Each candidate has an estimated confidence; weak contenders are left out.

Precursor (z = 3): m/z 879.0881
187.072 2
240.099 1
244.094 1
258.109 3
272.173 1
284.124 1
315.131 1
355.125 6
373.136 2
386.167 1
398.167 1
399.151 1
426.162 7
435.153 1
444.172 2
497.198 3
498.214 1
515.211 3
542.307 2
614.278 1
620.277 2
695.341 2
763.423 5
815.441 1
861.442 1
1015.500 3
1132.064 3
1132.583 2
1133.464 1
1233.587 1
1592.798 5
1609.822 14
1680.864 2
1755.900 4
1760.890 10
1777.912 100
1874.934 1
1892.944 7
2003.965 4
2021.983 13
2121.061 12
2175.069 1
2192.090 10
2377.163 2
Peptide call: EGADAAVEDPAPGGIGVNHDTSFRPR
Est. probability: 99%
Alternative assignments: none
Modifications: none
Chemical formula: C111H171N35O40
Protein match: N-acylneuraminate cytidylyltransferase (neuA, A0ABY3YZH3)
Protein positions: 152-177
Residues whose order the peaks leave open: E1-G2, P12-N18, H19-D20, T21-R24, P25-R26
Ion assignments: 187.072: b_2, 240.099: b_3-H2O, 244.094: GAD internal, 258.109: b_3, 272.173: y_2, 284.124: DPA internal, 315.131: GADA internal, 355.125: b_4-H2O, 373.136: b_4, 426.162: b_5-H2O, 444.172: b_5, 497.198: b_6-H2O, 515.211: b_6, 614.278: b_7, 763.423: y_6, 1015.500: y_8, 1132.064: y_22 2+, 1592.798: y_15-NH3, 1609.822: y_15, 1680.864: y_16, 1760.890: y_17-NH3, 1777.912: y_17, 1874.934: y_18-H2O, 1892.944: y_18, 2003.965: y_19-H2O, 2021.983: y_19, 2121.061: y_20, 2175.069: y_21-NH3, 2192.090: y_21

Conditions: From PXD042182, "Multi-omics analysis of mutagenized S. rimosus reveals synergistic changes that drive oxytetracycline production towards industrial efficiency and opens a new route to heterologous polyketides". organism=Streptomyces rimosus subsp. rimosus. Experimental condition: material: cells. The protease here was trypsin. Spectra from Q Exactive HF. Charge deconvolution was applied to those fragments whose charge was readable.